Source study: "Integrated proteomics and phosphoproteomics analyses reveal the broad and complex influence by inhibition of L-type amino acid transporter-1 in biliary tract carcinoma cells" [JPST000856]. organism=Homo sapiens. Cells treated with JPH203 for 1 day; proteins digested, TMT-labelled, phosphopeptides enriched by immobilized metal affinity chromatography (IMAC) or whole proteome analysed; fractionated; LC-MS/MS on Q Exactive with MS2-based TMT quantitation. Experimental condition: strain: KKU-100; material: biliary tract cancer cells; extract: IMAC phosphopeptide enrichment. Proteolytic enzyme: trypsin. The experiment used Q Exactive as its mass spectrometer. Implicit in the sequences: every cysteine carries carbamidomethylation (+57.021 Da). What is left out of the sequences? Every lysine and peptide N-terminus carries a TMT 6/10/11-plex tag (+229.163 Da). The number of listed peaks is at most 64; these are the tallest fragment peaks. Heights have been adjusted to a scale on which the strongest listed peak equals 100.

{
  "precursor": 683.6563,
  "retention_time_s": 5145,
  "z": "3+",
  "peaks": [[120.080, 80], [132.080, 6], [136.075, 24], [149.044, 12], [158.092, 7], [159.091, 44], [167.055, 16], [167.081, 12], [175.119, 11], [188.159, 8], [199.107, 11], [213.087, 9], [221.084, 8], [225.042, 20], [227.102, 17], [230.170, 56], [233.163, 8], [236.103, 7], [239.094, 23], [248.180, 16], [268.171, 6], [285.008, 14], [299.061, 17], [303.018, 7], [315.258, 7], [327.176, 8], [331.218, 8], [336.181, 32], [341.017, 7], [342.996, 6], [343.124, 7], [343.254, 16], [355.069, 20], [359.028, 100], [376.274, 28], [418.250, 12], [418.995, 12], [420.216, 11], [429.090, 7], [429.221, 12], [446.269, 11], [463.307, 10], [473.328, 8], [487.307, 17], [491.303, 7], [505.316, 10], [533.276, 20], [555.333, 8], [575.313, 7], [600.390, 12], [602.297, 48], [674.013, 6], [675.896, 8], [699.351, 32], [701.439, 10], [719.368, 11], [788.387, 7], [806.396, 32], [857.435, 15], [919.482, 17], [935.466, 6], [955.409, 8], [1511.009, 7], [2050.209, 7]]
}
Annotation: imm F at 120.080; y1-17 at 158.092; imm W at 159.091; y1 at 175.119; whole tag at 230.170; b1 at 331.218; b2 at 418.250; y4 at 446.269; b3 at 533.276; y5 at 575.313; b4-98 at 602.297; b5-98 at 699.351; y7 at 719.368; y8-18 at 788.387; y8 at 806.396; y9 at 919.482
Sequence: TSDS(ph)PWFLSGSETLGR [secure, 99%]
Chemical formula: C84[13C]4H135N21[15N]O32P
Calculated mass: 2047.9455 Da
Error: +0.8 ppm
Explained intensity: 38%
From protein: E3 ubiquitin-protein ligase UBR5 (UBR5, O95071)
Location: 107-122
Order not shown by the fragments: S4-F7, G10-S11, T13-G15